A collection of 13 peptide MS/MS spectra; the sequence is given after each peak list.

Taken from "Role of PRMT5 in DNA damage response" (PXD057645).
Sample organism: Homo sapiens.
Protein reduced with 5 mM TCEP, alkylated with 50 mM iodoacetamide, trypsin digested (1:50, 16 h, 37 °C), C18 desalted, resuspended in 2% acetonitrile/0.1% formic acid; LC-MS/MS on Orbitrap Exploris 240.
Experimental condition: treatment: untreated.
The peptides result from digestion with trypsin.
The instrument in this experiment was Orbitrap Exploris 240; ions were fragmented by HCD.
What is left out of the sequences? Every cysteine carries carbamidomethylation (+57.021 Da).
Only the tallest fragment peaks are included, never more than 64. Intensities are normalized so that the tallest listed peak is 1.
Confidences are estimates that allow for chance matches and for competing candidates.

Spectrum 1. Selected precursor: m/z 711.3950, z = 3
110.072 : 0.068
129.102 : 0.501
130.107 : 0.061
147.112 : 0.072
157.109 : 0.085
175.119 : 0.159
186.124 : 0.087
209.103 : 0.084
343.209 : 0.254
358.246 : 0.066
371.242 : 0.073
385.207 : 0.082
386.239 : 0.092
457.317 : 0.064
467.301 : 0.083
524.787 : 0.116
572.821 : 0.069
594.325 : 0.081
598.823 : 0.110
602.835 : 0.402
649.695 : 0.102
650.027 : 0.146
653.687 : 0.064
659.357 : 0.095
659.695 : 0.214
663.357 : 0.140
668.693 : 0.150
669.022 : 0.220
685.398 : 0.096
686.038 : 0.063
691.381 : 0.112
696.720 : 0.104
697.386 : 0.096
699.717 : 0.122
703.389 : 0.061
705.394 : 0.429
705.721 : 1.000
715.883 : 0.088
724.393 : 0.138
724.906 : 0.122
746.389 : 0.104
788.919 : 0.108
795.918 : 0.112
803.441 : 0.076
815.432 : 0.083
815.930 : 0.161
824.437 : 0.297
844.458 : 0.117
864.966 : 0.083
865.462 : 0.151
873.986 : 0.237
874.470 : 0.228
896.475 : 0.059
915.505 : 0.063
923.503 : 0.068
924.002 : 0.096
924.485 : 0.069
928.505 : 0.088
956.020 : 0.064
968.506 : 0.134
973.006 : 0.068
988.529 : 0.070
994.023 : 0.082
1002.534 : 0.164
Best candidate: KGTVVAEKDRPHEGTRPVR, probability 99%
Calculated mass: 2131.1610 Da
Explained intensity: 59%
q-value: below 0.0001
Taxon: Homo sapiens
Annotation: 705.721 [precursor-NH3+++], 705.394 [precursor-H2O+++], 602.835 [y10++], 824.437 [y14++], 343.209 [y6++], 873.986 [y15++], 669.022 [y18+++ isotope], 1002.534 [y18++], 815.930 [y14-NH3++], 175.119 [y1], 865.462 [y15-NH3++], 668.693 [y18+++], 724.393 [b13++], 524.787 [y9++], 788.919 [y13++], 924.002 [y16++ isotope], 685.398 [b7], 386.239 [b4], 928.505 [b9], 715.883 [b13-NH3++], 186.124 [b2], 157.109 [y1-H2O], 864.966 [y15-H2O++], 467.301 [b5-H2O], 815.432 [y14-H2O++], 994.023 [y18-NH3++], 594.325 [y10-NH3++], 371.242 [y3], 923.503 [y16++], 110.072 [imm(H)], 358.246 [a4]

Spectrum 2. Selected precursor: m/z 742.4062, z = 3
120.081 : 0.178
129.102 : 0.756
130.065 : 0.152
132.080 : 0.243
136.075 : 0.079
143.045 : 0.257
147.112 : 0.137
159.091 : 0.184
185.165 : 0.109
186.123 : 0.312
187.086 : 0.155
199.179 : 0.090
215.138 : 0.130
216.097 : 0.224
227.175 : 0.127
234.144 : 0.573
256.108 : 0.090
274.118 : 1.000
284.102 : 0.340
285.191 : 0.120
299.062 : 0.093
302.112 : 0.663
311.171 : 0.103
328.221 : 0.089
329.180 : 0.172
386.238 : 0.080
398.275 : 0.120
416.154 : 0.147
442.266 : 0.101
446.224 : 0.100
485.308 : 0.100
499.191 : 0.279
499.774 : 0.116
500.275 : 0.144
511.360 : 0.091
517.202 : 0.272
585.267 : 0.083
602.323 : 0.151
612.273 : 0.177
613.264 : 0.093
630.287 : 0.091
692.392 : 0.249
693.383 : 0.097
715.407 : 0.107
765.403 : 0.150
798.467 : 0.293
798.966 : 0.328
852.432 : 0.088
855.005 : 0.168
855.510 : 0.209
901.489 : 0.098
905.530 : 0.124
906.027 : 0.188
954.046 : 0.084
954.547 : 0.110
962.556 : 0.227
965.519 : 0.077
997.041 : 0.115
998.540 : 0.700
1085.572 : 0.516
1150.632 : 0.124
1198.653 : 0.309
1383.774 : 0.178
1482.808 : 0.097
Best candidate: DWNTLIVGKLSPWIRPDSK, probability 99%
Calculated mass: 2224.2004 Da
Explained intensity: 83%
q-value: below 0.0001
Taxon: Homo sapiens
Annotation: 274.118 [a2], 129.102 [y1-H2O], 998.540 [y8], 302.112 [b2], 234.144 [y2], 1085.572 [y9], 284.102 [b2-H2O], 798.966 [y14++ isotope], 186.123 [int. GK], 1198.653 [y10], 798.467 [y14++], 499.191 [b4-H2O], 517.202 [b4], 692.392 [y12++], 962.556 [y17++], 216.097 [int. NT], 855.510 [y15++ isotope], 906.027 [y16++ isotope], 159.091 [imm(W)], 1383.774 [y12], 612.273 [b5-H2O], 329.180 [int. NTL], 855.005 [y15++], 602.323 [y5], 765.403 [int. PWIRPD], 416.154 [b3], 500.275 [y8++ isotope], 147.112 [y1], 215.138 [int. TL], 227.175 [int. LI], 905.530 [y16++], 285.191 [int. VGK], 398.275 [int. IVGK], 499.774 [y8++], 954.547 [y17-NH3++ isotope], 715.407 [y6], 311.171 [int. NTL-H2O], 442.266 [int. NTLI], 446.224 [y4], 901.489 [y7], 613.264 [b5-NH3], 630.287 [b5], 199.179 [int. LI-CO], 328.221 [int. TLI], 954.046 [y17-NH3++], 386.238 [int. GKLS]

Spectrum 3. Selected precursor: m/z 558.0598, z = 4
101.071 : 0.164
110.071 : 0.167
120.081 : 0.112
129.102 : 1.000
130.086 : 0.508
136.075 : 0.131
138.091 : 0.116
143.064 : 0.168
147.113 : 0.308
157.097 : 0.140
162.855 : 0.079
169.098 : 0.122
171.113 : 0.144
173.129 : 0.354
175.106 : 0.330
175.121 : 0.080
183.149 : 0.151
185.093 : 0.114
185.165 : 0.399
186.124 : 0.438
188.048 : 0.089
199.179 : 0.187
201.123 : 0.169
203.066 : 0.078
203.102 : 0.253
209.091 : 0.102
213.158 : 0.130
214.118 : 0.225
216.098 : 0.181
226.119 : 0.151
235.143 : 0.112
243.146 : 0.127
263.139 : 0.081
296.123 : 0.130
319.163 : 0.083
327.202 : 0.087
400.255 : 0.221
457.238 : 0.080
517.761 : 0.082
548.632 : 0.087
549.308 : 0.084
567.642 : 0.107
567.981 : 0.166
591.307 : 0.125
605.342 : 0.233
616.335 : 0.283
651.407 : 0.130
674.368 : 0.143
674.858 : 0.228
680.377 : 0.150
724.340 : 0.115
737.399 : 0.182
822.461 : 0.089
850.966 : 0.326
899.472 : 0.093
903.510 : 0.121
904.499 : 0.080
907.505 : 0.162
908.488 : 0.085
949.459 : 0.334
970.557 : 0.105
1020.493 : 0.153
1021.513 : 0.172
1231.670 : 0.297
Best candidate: TTNVLGAVNKPLSSAGKQSQTK, probability 90%
Calculated mass: 2228.2125 Da
Explained intensity: 46%
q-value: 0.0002
Taxon: Homo sapiens
Annotation: 129.102 [y1-H2O], 130.086 [y1-NH3], 175.106 [a2], 850.966 [y17++], 147.113 [y1], 1231.670 [y12], 616.335 [y12++], 203.102 [b2], 605.342 [y18+++], 737.399 [y14++], 216.098 [int. SAG], 1021.513 [y10], 567.981 [y17+++ isotope], 101.071 [imm(Q)], 907.505 [y18++], 680.377 [y13++], 591.307 [y5], 185.093 [b2-H2O], 567.642 [y17+++], 822.461 [y16++], 327.202 [int. NVL], 548.632 [y16+++]

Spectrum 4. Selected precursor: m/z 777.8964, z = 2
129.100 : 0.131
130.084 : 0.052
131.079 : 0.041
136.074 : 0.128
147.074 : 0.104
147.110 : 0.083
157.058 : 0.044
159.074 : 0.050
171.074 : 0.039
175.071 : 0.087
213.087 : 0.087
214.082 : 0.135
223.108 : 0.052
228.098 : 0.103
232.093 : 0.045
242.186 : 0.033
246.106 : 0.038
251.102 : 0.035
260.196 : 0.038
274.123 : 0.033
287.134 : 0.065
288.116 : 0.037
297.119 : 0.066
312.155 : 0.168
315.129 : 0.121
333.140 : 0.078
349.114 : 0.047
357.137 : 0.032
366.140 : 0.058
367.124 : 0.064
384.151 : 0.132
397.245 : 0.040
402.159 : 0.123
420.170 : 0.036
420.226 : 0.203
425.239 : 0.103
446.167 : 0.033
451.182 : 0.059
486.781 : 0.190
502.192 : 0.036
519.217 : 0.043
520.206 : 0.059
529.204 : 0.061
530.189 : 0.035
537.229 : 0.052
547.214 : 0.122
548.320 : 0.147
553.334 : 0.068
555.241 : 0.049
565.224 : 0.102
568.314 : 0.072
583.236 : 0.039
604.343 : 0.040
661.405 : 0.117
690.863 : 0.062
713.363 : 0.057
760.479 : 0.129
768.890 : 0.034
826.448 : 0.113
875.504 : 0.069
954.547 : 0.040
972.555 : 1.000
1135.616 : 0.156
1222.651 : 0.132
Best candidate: SSGTSYPDVLKCLK, probability 99%
Calculated mass: 1553.7759 Da
Explained intensity: 73%
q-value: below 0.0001
Taxon: Bos taurus
Annotation: 972.555 [y8], 420.226 [y3], 486.781 [y8++], 312.155 [int. PDV], 1135.616 [y9], 548.320 [y4], 214.082 [b3-H2O], 1222.651 [y10], 760.479 [y6], 136.074 [imm(Y)], 402.159 [b5-H2O], 315.129 [b4-H2O], 661.405 [y5], 147.074 [a2], 425.239 [int. PDVL], 565.224 [b6-H2O], 213.087 [int. PD], 175.071 [b2], 147.110 [y1], 333.140 [b4], 568.314 [y9++], 875.504 [y7], 553.334 [int. PDVLK], 690.863 [y12++], 713.363 [int. PDVLKC], 223.108 [int. SY-CO], 130.084 [y1-NH3], 555.241 [a6], 232.093 [b3], 157.058 [b2-H2O], 954.547 [y8-H2O], 583.236 [b6], 260.196 [y2], 420.170 [b5], 251.102 [int. SY], 768.890 [precursor-H2O++], 242.186 [y2-H2O], 274.123 [int. CL]

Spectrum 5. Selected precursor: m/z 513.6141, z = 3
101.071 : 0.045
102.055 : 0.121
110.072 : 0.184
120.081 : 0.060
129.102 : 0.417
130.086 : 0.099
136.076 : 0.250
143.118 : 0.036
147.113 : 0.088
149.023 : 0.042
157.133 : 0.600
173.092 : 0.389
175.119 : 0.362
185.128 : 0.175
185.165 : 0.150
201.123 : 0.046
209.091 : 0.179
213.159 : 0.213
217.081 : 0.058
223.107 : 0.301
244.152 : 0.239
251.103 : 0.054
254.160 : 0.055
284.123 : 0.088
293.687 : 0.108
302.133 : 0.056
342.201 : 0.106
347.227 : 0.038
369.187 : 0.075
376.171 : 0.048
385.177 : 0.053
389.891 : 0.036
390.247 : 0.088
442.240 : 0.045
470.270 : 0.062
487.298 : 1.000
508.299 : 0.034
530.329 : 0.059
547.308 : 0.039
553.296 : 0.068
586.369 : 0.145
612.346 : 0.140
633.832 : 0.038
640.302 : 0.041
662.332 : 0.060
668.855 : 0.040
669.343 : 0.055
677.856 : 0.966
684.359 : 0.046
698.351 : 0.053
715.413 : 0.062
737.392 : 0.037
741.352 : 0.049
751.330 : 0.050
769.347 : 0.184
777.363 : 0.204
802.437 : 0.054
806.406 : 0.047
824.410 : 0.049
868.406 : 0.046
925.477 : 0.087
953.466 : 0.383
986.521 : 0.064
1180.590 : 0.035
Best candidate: ALPRDPSSEVPSKR, probability 99%
Calculated mass: 1537.8213 Da
Explained intensity: 54%
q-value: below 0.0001
Taxon: Homo sapiens
Annotation: 487.298 [y4], 677.856 [y12++], 157.133 [a2], 953.466 [b9], 175.119 [y1], 244.152 [y4++], 185.128 [b2], 586.369 [y5], 102.055 [imm(E)], 293.687 [y5++], 390.247 [y3], 925.477 [a9], 369.187 [int. PRD], 986.521 [y9], 715.413 [y6], 470.270 [y4-NH3], 217.081 [int. SE], 254.160 [int. PR], 669.343 [y12-NH3++], 802.437 [y7], 806.406 [b8-H2O], 640.302 [int. PRDPSS], 668.855 [y12-H2O++], 737.392 [b7]

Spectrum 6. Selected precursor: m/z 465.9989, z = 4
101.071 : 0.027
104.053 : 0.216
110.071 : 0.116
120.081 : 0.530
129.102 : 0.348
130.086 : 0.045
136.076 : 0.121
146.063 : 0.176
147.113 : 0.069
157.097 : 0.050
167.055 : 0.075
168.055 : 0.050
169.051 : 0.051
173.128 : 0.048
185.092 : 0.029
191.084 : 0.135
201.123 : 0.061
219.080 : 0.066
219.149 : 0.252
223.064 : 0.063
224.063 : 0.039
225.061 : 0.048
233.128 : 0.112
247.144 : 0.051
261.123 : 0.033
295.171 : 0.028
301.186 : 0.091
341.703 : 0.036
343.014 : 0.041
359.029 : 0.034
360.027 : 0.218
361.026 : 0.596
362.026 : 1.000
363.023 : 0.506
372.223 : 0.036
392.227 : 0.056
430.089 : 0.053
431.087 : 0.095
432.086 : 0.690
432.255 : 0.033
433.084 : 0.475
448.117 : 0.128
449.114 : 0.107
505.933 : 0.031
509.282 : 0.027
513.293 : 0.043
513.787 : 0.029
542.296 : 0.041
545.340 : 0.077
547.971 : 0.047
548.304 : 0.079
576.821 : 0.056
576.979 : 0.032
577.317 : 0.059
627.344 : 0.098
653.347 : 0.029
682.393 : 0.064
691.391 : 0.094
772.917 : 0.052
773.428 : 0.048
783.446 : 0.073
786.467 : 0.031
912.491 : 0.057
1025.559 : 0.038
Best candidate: MSPYKDILETHLREK with an M+1 precursor, probability 90%
Calculated mass: 1858.9611 Da
Explained intensity: 25%
Annotation: 129.102 [y1-H2O], 104.053 [imm(M)], 191.084 [a2], 136.076 [imm(Y)], 110.071 [imm(H)], 627.344 [y10++], 691.391 [y11++], 548.304 [y13+++ isotope], 545.340 [y4], 783.446 [y6], 147.113 [y1], 219.080 [b2], 682.393 [y5], 577.317 [y14+++ isotope], 912.491 [y7], 392.227 [y6++], 772.917 [y12++], 547.971 [y13+++], 130.086 [y1-NH3], 513.293 [y8++], 341.703 [y5++], 432.255 [y3], 576.979 [y14+++]

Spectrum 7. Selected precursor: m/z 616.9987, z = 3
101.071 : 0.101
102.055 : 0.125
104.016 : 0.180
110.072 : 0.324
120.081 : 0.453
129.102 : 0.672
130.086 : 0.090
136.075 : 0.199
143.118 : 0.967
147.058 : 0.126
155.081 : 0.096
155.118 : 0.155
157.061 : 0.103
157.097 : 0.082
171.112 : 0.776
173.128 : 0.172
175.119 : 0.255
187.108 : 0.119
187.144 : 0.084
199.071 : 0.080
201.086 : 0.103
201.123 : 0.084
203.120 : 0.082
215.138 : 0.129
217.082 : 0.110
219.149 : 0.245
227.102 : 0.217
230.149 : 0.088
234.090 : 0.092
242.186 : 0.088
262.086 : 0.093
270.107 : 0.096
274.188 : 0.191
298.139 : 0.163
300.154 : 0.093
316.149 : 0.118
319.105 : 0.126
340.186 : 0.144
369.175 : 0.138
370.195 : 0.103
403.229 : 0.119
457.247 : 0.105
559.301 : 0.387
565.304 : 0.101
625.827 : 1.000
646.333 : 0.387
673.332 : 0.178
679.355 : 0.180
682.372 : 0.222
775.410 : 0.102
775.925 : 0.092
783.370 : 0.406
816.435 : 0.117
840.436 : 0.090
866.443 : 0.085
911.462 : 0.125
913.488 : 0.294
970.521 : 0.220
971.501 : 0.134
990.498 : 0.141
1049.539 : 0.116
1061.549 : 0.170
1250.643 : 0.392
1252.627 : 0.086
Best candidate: IEGIKKEDGTVNRDFK, probability 85%; else other, probability 15%
Calculated mass: 1847.9741 Da
Explained intensity: 21%
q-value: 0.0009
Taxon: Homo sapiens
Annotation: 129.102 [y1-H2O], 120.081 [imm(F)], 913.488 [b8], 970.521 [b9], 679.355 [y5], 340.186 [y5++], 215.138 [a2], 102.055 [imm(E)], 457.247 [b8++], 775.410 [y13++], 565.304 [y4], 300.154 [b3], 130.086 [y1-NH3]

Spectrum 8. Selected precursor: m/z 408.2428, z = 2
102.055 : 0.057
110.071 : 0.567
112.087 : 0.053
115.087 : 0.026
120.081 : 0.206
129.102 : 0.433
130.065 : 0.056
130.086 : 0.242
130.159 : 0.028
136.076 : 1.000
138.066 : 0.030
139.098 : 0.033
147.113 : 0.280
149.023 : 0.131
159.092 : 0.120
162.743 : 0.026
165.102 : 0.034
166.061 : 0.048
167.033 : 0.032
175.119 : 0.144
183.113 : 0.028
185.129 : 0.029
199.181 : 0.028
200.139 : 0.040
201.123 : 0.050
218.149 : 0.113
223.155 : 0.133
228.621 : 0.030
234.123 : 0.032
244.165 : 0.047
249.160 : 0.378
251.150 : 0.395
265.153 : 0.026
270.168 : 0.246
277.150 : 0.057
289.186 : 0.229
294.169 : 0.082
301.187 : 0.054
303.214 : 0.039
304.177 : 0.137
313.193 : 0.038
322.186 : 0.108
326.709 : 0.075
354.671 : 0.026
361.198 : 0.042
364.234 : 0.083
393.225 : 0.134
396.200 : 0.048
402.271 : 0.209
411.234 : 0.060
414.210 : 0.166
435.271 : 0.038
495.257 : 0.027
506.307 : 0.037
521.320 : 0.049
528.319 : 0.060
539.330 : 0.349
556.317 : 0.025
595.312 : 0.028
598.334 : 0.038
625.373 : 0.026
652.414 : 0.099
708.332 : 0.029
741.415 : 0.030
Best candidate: YLHLAAK, probability 99%
Calculated mass: 814.4701 Da
Explained intensity: 73%
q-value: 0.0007
Taxon: Homo sapiens
Annotation: 136.076 [imm(Y)], 110.071 [imm(H)], 129.102 [y1-H2O], 251.150 [int. LH], 249.160 [a2], 539.330 [y5], 147.113 [y1], 270.168 [y5++], 130.086 [y1-NH3], 289.186 [y3], 402.271 [y4], 414.210 [b3], 393.225 [int. HLAA], 223.155 [int. LH-CO], 218.149 [y2], 322.186 [int. HLA], 652.414 [y6], 364.234 [int. LHL], 326.709 [y6++], 201.123 [y2-NH3], 396.200 [b3-H2O], 200.139 [y2-H2O], 598.334 [b5], 435.271 [int. LHLA], 185.129 [int. LA]

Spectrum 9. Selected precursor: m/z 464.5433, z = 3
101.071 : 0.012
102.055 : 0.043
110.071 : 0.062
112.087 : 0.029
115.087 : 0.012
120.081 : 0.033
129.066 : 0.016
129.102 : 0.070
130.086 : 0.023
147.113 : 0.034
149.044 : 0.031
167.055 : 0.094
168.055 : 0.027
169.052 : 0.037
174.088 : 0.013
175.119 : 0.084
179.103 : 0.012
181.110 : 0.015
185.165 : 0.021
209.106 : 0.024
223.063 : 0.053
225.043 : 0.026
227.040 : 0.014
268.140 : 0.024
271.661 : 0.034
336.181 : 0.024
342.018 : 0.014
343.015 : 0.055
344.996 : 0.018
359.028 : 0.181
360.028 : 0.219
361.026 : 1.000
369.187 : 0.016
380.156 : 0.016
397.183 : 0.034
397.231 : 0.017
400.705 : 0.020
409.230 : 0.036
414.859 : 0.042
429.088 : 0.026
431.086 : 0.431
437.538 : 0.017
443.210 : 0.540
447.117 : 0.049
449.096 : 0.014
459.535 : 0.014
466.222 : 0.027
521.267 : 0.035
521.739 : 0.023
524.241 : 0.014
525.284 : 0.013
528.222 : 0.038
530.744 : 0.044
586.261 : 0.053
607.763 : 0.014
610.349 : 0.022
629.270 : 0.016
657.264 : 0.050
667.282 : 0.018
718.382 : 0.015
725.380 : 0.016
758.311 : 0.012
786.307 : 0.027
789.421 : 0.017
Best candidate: [Gln->pyro-Glu]-QREMEEQM[Oxidation]RR, probability 90%
Calculated mass: 1390.6082 Da
Explained intensity: 23%
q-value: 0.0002
Taxon: Homo sapiens
Annotation: 443.210 [precursor-CH4SO+++], 175.119 [y1], 657.264 [b5], 102.055 [imm(E)], 528.222 [b4], 397.183 [b3], 112.087 [imm(R-NH3)], 786.307 [b6], 268.140 [b2], 380.156 [b3-NH3], 629.270 [a5], 369.187 [a3], 758.311 [a6], 101.071 [imm(Q)]

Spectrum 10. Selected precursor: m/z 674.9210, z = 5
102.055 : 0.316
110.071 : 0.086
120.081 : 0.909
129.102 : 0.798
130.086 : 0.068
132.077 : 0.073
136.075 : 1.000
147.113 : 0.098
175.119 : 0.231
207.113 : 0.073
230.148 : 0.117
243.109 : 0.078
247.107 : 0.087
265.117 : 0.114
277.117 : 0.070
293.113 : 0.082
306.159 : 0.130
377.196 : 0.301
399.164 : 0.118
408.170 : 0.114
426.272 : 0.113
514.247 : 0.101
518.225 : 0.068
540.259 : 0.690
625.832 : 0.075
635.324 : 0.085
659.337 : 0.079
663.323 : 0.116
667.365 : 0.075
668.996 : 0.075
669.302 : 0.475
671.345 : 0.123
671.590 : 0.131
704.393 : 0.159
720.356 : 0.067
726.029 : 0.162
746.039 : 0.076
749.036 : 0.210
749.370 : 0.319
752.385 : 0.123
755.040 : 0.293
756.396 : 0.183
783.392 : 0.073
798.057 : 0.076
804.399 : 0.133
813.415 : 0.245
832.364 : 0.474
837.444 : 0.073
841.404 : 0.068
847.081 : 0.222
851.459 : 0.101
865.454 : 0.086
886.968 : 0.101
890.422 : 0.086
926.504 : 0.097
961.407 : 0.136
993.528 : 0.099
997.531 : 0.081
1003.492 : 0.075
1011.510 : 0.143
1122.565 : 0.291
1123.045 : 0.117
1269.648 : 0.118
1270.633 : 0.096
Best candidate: NQQFHKEREQPPRFAQPGSFEYEYAMR, probability 99%
Calculated mass: 3369.5738 Da
Explained intensity: 55%
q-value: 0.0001
Taxon: Homo sapiens
Annotation: 136.075 [imm(Y)], 120.081 [imm(F)], 540.259 [y4], 669.302 [y5], 832.364 [y6], 102.055 [imm(E)], 377.196 [y3], 755.040 [b19+++], 175.119 [y1], 847.081 [b21+++], 726.029 [b18+++], 1011.510 [b16++], 961.407 [y7], 306.159 [y2], 1123.045 [b19-H2O++], 663.323 [b10++], 265.117 [int. EY-CO], 408.170 [y6-NH3++], 110.071 [imm(H)], 293.113 [int. EY], 243.109 [b2], 783.392 [b6], 277.117 [int. FE], 518.225 [int. PGSFE]

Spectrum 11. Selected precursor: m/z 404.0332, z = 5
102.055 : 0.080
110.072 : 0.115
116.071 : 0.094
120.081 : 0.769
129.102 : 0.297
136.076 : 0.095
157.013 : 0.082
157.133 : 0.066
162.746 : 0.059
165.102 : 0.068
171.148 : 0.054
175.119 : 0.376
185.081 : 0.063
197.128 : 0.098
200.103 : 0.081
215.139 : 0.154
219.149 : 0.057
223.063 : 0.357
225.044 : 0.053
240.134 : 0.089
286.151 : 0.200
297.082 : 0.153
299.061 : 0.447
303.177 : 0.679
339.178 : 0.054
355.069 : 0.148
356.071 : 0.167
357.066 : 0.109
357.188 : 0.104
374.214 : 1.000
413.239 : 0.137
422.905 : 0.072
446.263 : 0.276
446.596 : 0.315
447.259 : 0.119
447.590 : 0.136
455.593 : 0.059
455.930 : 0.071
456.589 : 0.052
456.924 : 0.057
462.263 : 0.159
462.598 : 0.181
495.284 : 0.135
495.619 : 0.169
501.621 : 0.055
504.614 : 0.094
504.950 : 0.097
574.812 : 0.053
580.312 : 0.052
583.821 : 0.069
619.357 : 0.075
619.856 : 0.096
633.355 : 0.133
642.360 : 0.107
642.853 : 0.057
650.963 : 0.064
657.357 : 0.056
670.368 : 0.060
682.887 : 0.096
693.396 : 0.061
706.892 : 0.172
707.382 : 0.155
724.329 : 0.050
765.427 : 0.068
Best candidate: ELEKKFSGKHVVFIAQR, probability 90%
Calculated mass: 2015.1316 Da
Explained intensity: 41%
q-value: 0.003
Taxon: Homo sapiens
Annotation: 374.214 [y3], 120.081 [imm(F)], 303.177 [y2], 175.119 [y1], 286.151 [y2-NH3], 215.139 [a2], 633.355 [b11-H2O++], 110.072 [imm(H)], 642.360 [b11++], 357.188 [y3-NH3], 682.887 [b12-H2O++], 200.103 [int. AQ], 102.055 [a1], 583.821 [b10-H2O++], 765.427 [b13++]

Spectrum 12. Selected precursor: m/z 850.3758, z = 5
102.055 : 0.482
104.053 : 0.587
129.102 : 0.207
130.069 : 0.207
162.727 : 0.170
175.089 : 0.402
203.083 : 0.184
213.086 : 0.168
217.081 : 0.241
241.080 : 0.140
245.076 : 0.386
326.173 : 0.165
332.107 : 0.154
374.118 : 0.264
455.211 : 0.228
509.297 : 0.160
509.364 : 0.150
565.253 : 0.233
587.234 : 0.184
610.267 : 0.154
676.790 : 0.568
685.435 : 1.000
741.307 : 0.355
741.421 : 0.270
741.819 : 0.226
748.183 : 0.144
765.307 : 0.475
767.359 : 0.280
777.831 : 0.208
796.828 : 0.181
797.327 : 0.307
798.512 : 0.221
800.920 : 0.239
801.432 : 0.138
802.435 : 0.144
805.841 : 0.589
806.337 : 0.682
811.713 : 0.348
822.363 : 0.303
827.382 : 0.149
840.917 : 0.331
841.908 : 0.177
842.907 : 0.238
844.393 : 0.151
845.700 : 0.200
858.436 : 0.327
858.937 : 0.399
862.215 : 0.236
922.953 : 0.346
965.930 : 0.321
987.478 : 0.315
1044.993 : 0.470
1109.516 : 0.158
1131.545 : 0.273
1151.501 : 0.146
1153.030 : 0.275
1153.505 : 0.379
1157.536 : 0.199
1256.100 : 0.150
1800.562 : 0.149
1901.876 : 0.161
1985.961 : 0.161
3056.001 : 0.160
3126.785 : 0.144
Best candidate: MAPPPKEVEEDSEDEEMSEDEEDDSSGEEVVIPQKKGK, probability 90%
Calculated mass: 4246.8417 Da
Explained intensity: 36%
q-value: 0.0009
Taxon: Homo sapiens
Annotation: 685.435 [y6], 104.053 [imm(M)], 102.055 [imm(E)], 1044.993 [y19++], 175.089 [a2], 858.937 [y16++ isotope], 922.953 [y17++], 858.436 [y16++], 987.478 [y18++], 1153.030 [y21++], 374.118 [int. EED], 800.920 [y15++], 798.512 [y7], 777.831 [b14++], 129.102 [y1-H2O], 203.083 [b2], 1109.516 [y20++], 332.107 [int. EDS]

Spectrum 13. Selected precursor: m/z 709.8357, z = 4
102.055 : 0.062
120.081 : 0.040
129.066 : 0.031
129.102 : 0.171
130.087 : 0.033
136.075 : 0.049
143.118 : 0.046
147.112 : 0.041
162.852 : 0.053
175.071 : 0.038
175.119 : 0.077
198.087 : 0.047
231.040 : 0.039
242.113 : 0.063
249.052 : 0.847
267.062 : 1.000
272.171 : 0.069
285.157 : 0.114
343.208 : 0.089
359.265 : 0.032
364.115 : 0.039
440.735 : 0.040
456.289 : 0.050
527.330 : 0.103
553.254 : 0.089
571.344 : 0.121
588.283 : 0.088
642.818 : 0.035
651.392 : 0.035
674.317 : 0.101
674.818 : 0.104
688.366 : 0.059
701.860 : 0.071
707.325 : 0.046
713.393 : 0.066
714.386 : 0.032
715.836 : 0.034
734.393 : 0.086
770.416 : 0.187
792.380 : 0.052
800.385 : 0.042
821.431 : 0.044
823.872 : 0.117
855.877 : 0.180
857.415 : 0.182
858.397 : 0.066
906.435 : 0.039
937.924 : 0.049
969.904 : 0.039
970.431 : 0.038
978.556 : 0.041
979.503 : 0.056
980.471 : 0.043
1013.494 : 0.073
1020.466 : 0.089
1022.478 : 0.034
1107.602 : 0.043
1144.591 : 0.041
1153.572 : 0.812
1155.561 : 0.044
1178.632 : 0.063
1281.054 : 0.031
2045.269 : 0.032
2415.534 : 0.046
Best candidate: VRQSRM[Oxidation]DTDLETM[Oxidation]DLDQGGEALAPR, probability 90%
Calculated mass: 2835.3127 Da
Explained intensity: 24%
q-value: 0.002
Taxon: Homo sapiens
Annotation: 770.416 [y8], 857.415 [y16-H2O++], 855.877 [b14++], 674.818 [b11++ isotope], 527.330 [y5], 674.317 [b11++], 343.208 [y3], 553.254 [b9++], 175.119 [y1], 1013.494 [y10], 272.171 [y2], 713.393 [y7], 102.055 [imm(E)], 456.289 [y4], 440.735 [y9-H2O++], 120.081 [b2-NH3++], 364.115 [int. M[Oxidation]DT], 715.836 [b12-H2O++]